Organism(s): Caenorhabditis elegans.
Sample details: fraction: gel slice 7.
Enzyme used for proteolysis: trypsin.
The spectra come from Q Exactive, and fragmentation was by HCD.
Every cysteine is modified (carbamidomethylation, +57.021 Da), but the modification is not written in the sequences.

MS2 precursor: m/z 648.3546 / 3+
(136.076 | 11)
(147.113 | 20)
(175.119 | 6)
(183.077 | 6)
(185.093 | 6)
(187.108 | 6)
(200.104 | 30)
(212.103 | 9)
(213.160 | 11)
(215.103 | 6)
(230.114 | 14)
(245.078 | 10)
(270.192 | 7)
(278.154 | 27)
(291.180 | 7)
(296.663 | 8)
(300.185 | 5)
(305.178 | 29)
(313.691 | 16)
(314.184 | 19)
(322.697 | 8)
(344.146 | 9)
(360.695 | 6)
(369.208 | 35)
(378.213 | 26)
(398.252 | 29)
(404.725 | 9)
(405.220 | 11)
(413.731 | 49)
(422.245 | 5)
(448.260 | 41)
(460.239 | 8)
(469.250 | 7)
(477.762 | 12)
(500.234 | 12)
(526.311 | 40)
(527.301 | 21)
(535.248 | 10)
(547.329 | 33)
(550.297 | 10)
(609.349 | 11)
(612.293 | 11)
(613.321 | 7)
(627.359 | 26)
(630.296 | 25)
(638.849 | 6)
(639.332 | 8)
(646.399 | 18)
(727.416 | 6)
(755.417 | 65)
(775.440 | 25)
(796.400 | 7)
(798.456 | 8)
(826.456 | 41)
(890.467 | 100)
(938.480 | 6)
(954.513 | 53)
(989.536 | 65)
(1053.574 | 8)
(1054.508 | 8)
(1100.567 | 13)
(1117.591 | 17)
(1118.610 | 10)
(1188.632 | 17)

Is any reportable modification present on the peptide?
No reportable modification.

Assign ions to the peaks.
y(1)	147.113
y(2)	278.154
y(4)	448.260
y(5)	547.329
y(6)	646.399
y(7)	775.440
y(8)	890.467
y(9)	989.536
y(10)	1117.591
y(11)	1188.632
b(2)	270.192
b(3)	398.252
b(4)	526.311
b(5)	627.359
b(5)(2+)	314.184
b(6)	755.417
b(6)(2+)	378.213
b(7)	826.456
b(7)(2+)	413.731
b(8)	954.513
b(8)(2+)	477.762
b(9)	1053.574
y(10)-NH3	1100.567
y(10)-H2O(2+)	550.297
b(5)-H2O	609.349
b(5)-H2O(2+)	305.178
b(6)-H2O(2+)	369.208
b(7)-H2O(2+)	404.725
b(7)-NH3(2+)	405.220
b(8)-NH3(2+)	469.250
a(7)	798.456
VD-CO internal	187.108
QA internal	200.104
QT-H2O internal	212.103
VD internal	215.103
QT internal	230.114
DE internal	245.078
VDE internal	344.146

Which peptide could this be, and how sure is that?
1) RLQQTQAQVDEVVGIMK [99%]

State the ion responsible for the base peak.
Identity of m/z 890.467: y(8) - the last 8 residues (DEVVGIMK), charge 1+.

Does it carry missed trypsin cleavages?
The sequence shows 1: after R1.

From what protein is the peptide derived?
Synaptobrevin-1 (snb-1, O02495), residues 23 to 39.

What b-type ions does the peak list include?
b2, b3, b4, b5, b6, b7, b8 and b9.